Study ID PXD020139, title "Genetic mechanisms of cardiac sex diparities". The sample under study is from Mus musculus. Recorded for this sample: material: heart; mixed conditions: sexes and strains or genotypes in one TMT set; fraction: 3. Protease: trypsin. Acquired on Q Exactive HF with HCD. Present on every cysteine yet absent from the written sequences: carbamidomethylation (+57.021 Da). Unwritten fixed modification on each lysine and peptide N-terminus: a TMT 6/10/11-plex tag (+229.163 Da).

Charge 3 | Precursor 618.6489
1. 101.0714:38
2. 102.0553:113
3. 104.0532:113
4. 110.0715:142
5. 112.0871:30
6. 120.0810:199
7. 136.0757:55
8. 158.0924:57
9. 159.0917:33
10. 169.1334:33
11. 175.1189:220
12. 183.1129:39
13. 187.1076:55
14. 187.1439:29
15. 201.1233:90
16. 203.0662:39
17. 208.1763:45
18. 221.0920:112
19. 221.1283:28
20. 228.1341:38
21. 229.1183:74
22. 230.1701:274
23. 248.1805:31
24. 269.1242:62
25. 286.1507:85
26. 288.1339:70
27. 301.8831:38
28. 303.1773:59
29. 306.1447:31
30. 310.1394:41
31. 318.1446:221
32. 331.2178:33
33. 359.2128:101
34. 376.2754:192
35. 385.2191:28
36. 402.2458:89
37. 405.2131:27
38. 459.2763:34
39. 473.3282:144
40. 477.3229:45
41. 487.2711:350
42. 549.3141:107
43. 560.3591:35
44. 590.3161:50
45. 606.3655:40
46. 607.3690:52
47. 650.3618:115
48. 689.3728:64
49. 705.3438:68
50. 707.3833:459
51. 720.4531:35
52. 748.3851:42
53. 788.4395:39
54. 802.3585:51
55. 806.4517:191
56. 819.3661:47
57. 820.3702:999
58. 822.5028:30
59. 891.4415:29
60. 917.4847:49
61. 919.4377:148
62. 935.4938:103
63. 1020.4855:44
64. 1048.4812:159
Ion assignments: y1 +R (175.1189), y2 +Q (303.1773), y3 +V (402.2458), y4 +F (549.3141), y5 +T (650.3618), y6 +G (707.3833), y7 +V (806.4517), y8 +E (935.4938), b1 +E (359.2128), b2 +Q (487.2711), b4 +MS (705.3438), b5 +D (820.3702), b6 +V (919.4377), b7 +E (1048.4812), y1-17 (158.0924), y2-17 (286.1507), y3-17 (385.2191), y6-18 (689.3728), y7-18 (788.4395), y8-18 (917.4847), b5-18 (802.3585), a1 (331.2178), a2 (459.2763), a3 (590.3161), a6 (891.4415), a7 (1020.4855), internal VE-28 (201.1233), internal SD (203.0662), internal VQ (228.1341), internal VE (229.1183), internal GTF-18 (288.1339), internal GTF (306.1447), internal VGTF (405.2131), imm(Q) (101.0714), imm(E) (102.0553), imm(M) (104.0532), imm(R-17) (112.0871), imm(F) (120.0810), whole tag (230.1701)
Proposed peptide: EQMSDVEVGTFVQR (confidence 0.99)
Monoisotopic mass: 1852.9192 Da
Intensity explained: 75%
Bonds covered: 12 of 13
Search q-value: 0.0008
Source protein: Enoyl-CoA hydratase domain-containing protein 2, mitochondrial (Echdc2, Q3TLP5)
Taxon: Mus musculus
Observed mass: 1852.925 Da